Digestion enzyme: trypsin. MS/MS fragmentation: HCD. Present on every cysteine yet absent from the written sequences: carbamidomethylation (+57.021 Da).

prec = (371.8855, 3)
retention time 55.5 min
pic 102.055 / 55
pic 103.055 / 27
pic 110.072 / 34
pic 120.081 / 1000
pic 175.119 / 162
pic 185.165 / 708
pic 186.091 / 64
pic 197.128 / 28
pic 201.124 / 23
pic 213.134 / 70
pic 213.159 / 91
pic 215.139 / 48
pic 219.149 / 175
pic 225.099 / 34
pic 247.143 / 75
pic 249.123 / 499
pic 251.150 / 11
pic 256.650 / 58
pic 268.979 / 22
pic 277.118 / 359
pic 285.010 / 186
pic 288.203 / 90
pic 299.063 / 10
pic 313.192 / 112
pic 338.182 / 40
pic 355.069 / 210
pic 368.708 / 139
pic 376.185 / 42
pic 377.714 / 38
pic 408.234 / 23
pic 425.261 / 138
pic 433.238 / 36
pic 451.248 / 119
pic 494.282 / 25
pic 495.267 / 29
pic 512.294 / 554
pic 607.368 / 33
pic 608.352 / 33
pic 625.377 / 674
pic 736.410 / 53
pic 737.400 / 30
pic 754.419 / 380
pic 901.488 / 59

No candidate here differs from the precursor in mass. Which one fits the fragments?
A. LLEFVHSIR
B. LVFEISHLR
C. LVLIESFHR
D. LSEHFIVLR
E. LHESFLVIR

B, which is LVFEISHLR.

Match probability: 99%
Annotation:
- Imm-E, 102.055
- Imm-H, 110.072
- Imm-F, 120.081
- y1, 175.119
- a2, 185.165
- int. IS, 201.124
- y3²⁺, 213.134
- b2, 213.159
- int. VF-CO, 219.149
- int. SH, 225.099
- int. VF, 247.143
- int. FE-CO, 249.123
- int. HL, 251.150
- y4²⁺, 256.650
- int. FE, 277.118
- y2, 288.203
- y5²⁺, 313.192
- int. ISH, 338.182
- y6-H2O²⁺, 368.708
- int. VFE, 376.185
- y6²⁺, 377.714
- y3-NH3, 408.234
- y3, 425.261
- y7²⁺, 451.248
- y4-H2O, 494.282
- y4-NH3, 495.267
- y4, 512.294
- y5-H2O, 607.368
- y5-NH3, 608.352
- y5, 625.377
- y6-H2O, 736.410
- y6-NH3, 737.400
- y6, 754.419
- y7, 901.488